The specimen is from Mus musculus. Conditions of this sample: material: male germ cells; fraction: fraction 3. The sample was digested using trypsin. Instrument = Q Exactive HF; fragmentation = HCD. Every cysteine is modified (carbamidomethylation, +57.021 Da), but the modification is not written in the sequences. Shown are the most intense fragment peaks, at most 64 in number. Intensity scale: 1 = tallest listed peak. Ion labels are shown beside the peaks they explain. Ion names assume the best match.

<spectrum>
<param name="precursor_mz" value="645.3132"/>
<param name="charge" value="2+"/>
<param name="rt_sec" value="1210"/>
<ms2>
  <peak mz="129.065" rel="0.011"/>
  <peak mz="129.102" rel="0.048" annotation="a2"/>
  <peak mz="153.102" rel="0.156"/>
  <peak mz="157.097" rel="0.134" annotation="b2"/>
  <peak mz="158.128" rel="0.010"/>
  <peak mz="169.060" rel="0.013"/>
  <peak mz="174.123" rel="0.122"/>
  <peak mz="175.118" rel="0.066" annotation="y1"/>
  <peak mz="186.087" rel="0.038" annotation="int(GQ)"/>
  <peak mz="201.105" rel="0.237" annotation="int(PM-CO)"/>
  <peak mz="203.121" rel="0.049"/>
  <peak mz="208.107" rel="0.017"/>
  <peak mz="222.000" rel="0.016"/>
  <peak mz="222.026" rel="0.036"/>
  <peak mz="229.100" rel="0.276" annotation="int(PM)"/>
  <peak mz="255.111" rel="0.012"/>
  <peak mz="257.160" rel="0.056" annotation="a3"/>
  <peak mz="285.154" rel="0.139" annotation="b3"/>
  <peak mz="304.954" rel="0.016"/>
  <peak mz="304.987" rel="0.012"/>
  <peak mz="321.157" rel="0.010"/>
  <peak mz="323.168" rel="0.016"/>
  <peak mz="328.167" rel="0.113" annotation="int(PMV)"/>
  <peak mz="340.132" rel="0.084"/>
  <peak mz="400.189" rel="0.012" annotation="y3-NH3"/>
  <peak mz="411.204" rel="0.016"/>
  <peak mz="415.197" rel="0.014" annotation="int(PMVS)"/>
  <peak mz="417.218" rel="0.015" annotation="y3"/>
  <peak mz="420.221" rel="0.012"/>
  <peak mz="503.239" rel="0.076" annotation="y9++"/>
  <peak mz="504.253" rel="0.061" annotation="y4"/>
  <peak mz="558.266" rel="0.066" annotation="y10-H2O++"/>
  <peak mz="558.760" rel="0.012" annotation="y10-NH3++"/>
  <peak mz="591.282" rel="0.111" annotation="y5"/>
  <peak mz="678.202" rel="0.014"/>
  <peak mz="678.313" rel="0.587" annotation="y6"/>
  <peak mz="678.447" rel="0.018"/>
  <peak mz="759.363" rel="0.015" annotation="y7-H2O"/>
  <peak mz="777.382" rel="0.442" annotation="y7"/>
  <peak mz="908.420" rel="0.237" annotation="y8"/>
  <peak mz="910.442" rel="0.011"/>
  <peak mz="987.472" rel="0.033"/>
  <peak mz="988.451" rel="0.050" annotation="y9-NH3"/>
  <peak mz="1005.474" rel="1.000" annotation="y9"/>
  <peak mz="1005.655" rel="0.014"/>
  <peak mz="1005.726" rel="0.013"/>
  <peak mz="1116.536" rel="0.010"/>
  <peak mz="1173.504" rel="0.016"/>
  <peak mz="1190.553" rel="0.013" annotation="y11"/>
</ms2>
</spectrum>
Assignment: VGQPMVSSSNQR [99%]
Formula: C51H88N18O19S
Calculated monoisotopic mass: 1288.6194 Da
Error: -5.8 ppm
Explained intensity: 84%
Backbone bonds with an ion: 10 of 11
Measured neutral mass: 1288.612 Da
Order not fixed by the main ion series: N10-Q11